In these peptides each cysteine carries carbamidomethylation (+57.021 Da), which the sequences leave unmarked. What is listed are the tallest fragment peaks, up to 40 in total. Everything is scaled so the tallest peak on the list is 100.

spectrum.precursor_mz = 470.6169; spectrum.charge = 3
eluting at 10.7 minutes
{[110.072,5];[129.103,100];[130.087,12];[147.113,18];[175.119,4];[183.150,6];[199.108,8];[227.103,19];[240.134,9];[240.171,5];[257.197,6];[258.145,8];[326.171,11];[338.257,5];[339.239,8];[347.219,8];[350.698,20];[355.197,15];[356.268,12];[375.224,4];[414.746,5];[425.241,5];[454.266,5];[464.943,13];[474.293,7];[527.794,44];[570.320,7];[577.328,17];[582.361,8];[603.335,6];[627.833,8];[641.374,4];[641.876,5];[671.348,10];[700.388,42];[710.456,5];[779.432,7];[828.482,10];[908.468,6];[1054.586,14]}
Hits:
1. KKVPEKPEVVEK [0.99]
Molecular formula: C64H112N16O19; Theoretical neutral mass: 1408.8290 Da; Intensity explained: 88%; Bond coverage: 9 of 11; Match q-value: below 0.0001; Protein match: Titin (Ttn, A2ASS6); Protein positions: 12697-12708; Species: Mus musculus; Observed mass: 1408.829 Da
What each peak is: 129.103 -> b2++; 130.087 -> y1-NH3+; 147.113 -> y1+; 199.108 -> int(PE-CO); 227.103 -> int(PE); 240.171 -> b2-NH3+; 257.197 -> b2+; 258.145 -> y2-H2O+; 326.171 -> int(VPE); 338.257 -> b3-H2O+; 339.239 -> b3-NH3+; 347.219 -> b6-NH3++; 350.698 -> y6++; 355.197 -> int(PEK); 356.268 -> b3+; 375.224 -> y3+; 414.746 -> y7++; 425.241 -> int(PEVV); 454.266 -> int(KVPE); 464.943 -> parent-NH3+++; 474.293 -> y4+; 527.794 -> y9++; 577.328 -> y10++; 582.361 -> b5+; 603.335 -> y5+; 641.374 -> y11++; 641.876 -> y11++ iso1; 700.388 -> y6+; 710.456 -> b6+; 828.482 -> y7+; 1054.586 -> y9+

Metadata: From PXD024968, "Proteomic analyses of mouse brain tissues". The sample was taken from Mus musculus. enzyme=trypsin. Acquisition: HCD on Q Exactive HF.